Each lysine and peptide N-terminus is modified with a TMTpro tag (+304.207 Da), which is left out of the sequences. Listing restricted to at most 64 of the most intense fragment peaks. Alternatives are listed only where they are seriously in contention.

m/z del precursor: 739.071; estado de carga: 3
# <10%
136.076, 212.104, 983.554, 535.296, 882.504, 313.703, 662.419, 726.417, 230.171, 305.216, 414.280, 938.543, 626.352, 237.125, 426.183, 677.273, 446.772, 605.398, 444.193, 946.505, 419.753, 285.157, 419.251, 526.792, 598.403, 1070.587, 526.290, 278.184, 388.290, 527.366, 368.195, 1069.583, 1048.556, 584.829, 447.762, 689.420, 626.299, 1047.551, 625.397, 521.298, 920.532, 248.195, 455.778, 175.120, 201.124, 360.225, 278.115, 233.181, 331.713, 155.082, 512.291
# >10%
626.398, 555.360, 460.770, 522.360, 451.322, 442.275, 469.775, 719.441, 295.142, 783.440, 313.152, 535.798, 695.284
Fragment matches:
451.32: y1
522.36: y2
726.42: y4
783.44: y5
946.51: y6
1047.55: y7
442.28: b1
555.36: b2
278.18: b2++
626.40: b3
313.70: b3++
419.25: b6++
938.54: b7
469.78: b7++
1069.58: b8
535.30: b8++
584.83: b9++
605.40: y3-CH4SO
662.42: y4-CH4SO
719.44: y5-CH4SO
882.50: y6-CH4SO
983.55: y7-CH4SO
920.53: b7-H2O
460.77: b7-H2O++
526.29: b8-H2O++
626.35: b10-H2O++
414.28: a1
527.37: a2
598.40: a3
155.08: int PG
201.12: int VT
212.10: int PGG
278.12: int YGG
313.15: int PGGT
444.19: int PGGTM
136.08: Imm-Y
305.22: intact tag
419.75: b6++ iso1
526.79: b8-H2O++ iso1
535.80: b8++ iso1
1048.56: y7 iso1
1070.59: b8 iso1
Putative IDs:
1. HLAPGGTMVTYGGM(+15.99)AK, 99%
PTMs: oxidation on M14
Elemental formula: C85[13C]14H161N21[15N]4O27S2
Intensity explained: 82%
Bonds covered: 12 of 15
From protein: Enoyl-[acyl-carrier-protein] reductase, mitochondrial (Mecr, Q9DCS3)
Residues: 275-290
Residues whose order the peaks leave open: P4-G6, G13-M14

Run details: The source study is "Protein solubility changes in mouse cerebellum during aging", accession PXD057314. Sample from Mus musculus. Sample details: run type: fraction series; material: cerebellum; fraction: 20. Protease used: trypsin. MS instrument: Orbitrap Exploris 480 | fragmentation: HCD.